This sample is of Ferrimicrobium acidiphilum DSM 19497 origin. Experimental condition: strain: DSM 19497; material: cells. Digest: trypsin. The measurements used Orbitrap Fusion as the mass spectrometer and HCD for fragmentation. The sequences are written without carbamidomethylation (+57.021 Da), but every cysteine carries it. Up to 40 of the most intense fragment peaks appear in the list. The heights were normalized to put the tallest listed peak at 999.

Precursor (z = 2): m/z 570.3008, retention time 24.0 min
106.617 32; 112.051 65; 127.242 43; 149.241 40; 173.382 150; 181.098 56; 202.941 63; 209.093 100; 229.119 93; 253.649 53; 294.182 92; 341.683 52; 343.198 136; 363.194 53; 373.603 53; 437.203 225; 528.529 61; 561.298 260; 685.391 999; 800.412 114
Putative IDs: {"EPIDPPKSEK": "80%", "something else": "20%"}
Neutral mass: 1138.587 Da
Matched peaks: 685.391 is y6, 561.298 is parent-H2O++, 437.203 is b4-H2O, 343.198 is y6++, 800.412 is y7, 209.093 is b2-H2O, 229.119 is int(ID), 363.194 is y3